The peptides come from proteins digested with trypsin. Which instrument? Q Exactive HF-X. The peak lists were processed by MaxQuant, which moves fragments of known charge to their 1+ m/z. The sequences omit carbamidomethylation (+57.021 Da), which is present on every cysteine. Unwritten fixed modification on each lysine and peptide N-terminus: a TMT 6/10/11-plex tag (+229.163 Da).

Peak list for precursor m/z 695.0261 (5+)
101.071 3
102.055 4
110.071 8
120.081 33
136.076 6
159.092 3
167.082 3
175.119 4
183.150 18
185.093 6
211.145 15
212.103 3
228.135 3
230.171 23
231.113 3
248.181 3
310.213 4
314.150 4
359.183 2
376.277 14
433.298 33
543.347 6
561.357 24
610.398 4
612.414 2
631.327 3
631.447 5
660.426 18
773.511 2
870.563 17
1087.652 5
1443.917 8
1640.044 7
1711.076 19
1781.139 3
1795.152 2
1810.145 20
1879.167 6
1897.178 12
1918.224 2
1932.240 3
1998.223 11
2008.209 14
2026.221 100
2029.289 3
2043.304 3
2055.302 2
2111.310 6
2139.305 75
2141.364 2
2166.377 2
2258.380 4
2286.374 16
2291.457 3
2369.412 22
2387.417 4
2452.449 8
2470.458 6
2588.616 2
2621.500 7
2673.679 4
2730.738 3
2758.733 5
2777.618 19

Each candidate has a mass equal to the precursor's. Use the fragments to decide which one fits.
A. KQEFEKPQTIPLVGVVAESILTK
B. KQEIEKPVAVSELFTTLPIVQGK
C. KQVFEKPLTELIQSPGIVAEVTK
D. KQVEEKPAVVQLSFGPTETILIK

The answer is B. How many b and y ions does each candidate match? 2 for A, 15 for B, 1 for C and 1 for D.

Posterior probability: 99%
Fragment assignments: 376.277 [y1]; 433.298 [y2]; 561.357 [y3]; 660.426 [y4]; 773.511 [y5]; 870.563 [y6]; 1443.917 [b6]; 1640.044 [b8]; 1711.076 [b9]; 1810.145 [b10]; 1897.178 [b11]; 2026.221 [b12]; 2139.305 [b13]; 2286.374 [b14]; 2387.417 [b15]; 543.347 [y3-H2O]; 1879.167 [b11-H2O]; 2008.209 [b12-H2O]; 2369.412 [b15-H2O]; 2470.458 [b16-H2O]; 1998.223 [a12]; 2111.310 [a13]; 2258.380 [a14]; 183.150 [LP-CO internal]; 211.145 [LP internal]; 228.135 [VQ internal]; 310.213 [PIV internal]; 101.071 [imm(Q)]; 102.055 [imm(E)]; 120.081 [imm(F)]; 230.171 [intact tag]